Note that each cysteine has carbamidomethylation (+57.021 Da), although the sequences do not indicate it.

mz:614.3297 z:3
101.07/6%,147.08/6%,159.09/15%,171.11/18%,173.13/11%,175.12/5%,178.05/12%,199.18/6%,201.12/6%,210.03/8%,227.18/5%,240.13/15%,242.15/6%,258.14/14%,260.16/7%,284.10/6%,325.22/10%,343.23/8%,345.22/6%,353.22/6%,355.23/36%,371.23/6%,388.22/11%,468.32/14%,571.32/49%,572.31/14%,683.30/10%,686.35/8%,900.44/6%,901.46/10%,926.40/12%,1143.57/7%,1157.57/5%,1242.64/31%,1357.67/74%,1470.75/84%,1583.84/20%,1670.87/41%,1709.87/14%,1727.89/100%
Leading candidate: IGSLIDVNQSKDPEGLR
Estimated probability: 0.99
PTMs: none
Calculated mass: 1839.9690 Da
Explained intensity: 76%
Bond coverage: 12 of 16
Measured neutral mass: 1839.967 Da
Peak assignments:
* 1727.89 = y16
* 1470.75 = y13
* 1357.67 = y12
* 571.32 = y5
* 1670.87 = y15
* 1242.64 = y11
* 1583.84 = y14
* 171.11 = b2
* 240.13 = b3-H2O
* 258.14 = b3
* 1709.87 = y16-H2O
* 173.13 = int(SL-CO)
* 901.46 = y8
* 343.23 = a4
* 686.35 = y6
* 1143.57 = y10
* 199.18 = int(LI-CO)
* 345.22 = y3
* 201.12 = int(SL)
* 101.07 = Imm-Q
* 371.23 = b4
* 353.22 = b4-H2O
* 227.18 = int(LI)
* 175.12 = y1

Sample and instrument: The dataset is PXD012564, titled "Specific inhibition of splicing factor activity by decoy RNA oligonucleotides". This sample is of Homo sapiens origin. Sample conditions: strain: HEK293; material: nuclear extract; extract: biotinylated RNA oligonucleotide pull-down. The proteins underwent trypsin digestion. Acquisition instrument: Q Exactive. Fragments with a clear isotope pattern were recalculated as singly charged ions.